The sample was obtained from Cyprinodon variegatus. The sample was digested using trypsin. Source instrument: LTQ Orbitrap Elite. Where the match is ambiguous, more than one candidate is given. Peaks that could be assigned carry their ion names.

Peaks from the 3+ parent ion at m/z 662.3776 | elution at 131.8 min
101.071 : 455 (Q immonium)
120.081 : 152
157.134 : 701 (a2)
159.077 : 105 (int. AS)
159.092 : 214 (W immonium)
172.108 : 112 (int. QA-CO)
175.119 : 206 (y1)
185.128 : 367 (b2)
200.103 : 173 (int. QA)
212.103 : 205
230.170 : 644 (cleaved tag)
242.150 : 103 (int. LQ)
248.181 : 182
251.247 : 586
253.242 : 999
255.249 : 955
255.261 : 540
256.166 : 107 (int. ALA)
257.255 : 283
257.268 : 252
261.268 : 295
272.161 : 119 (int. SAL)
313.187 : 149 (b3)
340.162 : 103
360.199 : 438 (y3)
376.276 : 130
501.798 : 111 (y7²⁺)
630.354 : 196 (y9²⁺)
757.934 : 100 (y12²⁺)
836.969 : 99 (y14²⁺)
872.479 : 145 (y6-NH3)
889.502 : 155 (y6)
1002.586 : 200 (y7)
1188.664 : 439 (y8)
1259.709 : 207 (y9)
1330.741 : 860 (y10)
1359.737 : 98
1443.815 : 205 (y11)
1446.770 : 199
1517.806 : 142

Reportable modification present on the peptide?
Yes, the peptide bears a TMT 6/10/11-plex tag on K13.

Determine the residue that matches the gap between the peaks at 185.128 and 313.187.
Gap of 128.059 observed, consistent with residue mass 128.059 for glutamine (Q).

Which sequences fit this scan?
ALQASALAAWLGK[TMT6plex]DANR [confident]

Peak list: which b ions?
b2 and b3.

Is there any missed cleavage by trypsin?
1, after K13.

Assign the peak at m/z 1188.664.
The ion observed at m/z 1188.664 is y8. It represents the last 8 residues (WLGKDANR), charge 1+.

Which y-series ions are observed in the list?
y1, y3, y6, y7, y8, y9, y10, y11, y12 and y14.